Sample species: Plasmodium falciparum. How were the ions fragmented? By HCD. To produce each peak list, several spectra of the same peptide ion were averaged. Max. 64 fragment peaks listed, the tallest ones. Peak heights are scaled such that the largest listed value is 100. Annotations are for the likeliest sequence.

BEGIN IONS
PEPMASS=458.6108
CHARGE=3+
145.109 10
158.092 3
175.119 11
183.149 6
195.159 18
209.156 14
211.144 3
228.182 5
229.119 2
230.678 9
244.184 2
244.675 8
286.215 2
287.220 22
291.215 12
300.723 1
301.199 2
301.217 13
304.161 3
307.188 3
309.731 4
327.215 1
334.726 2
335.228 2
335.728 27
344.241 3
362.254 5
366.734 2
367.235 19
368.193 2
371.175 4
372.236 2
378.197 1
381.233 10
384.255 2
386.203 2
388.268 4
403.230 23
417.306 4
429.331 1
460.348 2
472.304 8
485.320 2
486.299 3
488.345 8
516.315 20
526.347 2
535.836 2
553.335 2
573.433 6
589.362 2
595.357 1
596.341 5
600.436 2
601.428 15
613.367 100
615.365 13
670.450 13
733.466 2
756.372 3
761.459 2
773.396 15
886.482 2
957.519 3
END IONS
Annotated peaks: y1 at 175.119; y2 at 304.161; y3 at 403.230; y4 at 516.315; y5 at 613.367; y5++ at 307.188; y6 at 773.396; y7 at 886.482; y8 at 957.519; b1 at 417.306; b1++ at 209.156; b2 at 488.345; b2++ at 244.675; b3 at 601.428; b3++ at 301.217; b4 at 761.459; b4++ at 381.233; b6++ at 486.299; b7++ at 535.836; y1-NH3 at 158.092; y3-NH3 at 386.203; y5-H2O at 595.357; y5-NH3 at 596.341; y6-NH3 at 756.372; y6-H2O++ at 378.197; a2 at 460.348; a3 at 573.433; a4 at 733.466; PI-CO internal at 183.149; PI internal at 211.144; VE internal at 229.119; LC[+57.0215]P internal at 371.175; whole tag at 145.109
First choice: [+144.1021]-K[+144.1021]ALC[+57.0215]PIVER, probability 99%
PTMs: an iTRAQ 4-plex tag on the N-terminus, an iTRAQ 4-plex tag on K1 and carbamidomethylation on C4
Chemical formula: C55[13C]6H108N16[15N]2O15S
Intensity explained: 61%
Cleavages seen: 8 of 8
Order not fixed by the main ion series: none